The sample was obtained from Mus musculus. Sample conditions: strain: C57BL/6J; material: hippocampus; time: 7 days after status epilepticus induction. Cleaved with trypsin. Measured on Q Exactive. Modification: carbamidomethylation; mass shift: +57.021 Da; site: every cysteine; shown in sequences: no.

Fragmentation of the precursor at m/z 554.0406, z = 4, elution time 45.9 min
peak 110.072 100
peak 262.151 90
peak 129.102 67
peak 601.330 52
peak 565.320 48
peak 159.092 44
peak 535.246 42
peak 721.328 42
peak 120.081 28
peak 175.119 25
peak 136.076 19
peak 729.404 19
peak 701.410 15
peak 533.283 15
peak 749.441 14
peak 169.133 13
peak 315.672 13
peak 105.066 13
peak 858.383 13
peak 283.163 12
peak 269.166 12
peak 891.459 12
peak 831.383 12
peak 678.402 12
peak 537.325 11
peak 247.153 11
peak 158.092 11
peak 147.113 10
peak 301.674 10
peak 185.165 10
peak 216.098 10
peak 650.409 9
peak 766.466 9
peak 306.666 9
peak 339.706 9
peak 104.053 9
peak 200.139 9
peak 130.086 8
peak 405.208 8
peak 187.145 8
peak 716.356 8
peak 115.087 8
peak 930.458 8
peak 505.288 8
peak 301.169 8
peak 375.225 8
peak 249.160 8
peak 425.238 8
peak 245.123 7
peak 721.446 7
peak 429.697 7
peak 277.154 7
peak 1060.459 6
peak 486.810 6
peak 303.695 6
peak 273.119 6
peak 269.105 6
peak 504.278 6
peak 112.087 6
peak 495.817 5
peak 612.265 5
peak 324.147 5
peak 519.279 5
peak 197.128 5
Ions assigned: 175.12 y_1 +R, 262.15 y_2 +S, 535.25 y_5 +GTD, 721.33 y_6 +W, 858.38 y_7 +H, 429.70 y_7^2, 1060.46 y_9 +AM, 612.27 y_10^2 +Y, 565.32 b_5, 283.16 b_5^2, 678.40 b_6 +L, 339.71 b_6^2, 749.44 b_7 +A, 375.23 b_7^2, 495.82 b_9^2 +KI, 158.09 y_1-NH3, 245.12 y_2-NH3, 197.13 b_2-H2O, 486.81 b_9-H2O^2, 187.15 a_2, 537.33 a_5, 650.41 a_6, 721.45 a_7, 200.14 internal AK, 249.16 internal IY-CO, 269.11 internal MH, 277.15 internal IY, 324.15 internal HW, 104.05 Imm-M, 110.07 Imm-H, 112.09 Imm-R-NH3, 136.08 Imm-Y, 159.09 Imm-W
Sequences that fit:
* TLRGHLAKIYAMHWGTDSR [confident]
PTMs: none
Elemental formula: C98H153N31O26S
Intensity explained: 59%
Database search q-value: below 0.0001
Measured neutral mass: 2212.133 Da
Stretches of unproven order: T1-H5, K8-I9, A11-M12, G15-D17